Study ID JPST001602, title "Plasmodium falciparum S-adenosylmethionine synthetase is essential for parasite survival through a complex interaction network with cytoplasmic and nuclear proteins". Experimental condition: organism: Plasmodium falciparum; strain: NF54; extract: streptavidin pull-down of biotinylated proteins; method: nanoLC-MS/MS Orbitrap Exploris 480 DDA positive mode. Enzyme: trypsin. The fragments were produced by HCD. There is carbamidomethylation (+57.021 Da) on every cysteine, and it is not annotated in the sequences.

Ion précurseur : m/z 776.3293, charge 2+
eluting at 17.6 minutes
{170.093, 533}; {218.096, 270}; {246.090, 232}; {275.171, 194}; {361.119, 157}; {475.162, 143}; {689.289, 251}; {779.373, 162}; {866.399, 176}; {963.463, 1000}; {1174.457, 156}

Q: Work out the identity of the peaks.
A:
- y2 +QK, 275.171
- y6, 779.373
- y7 +S, 866.399
- y8 +P, 963.463
- b2 +NM, 246.090
- b3 +D, 361.119
- b4 +N, 475.162
- a2, 218.096
- internal PSNQFD, 689.289

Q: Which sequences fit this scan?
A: NMDNNPSNQFDQK - firm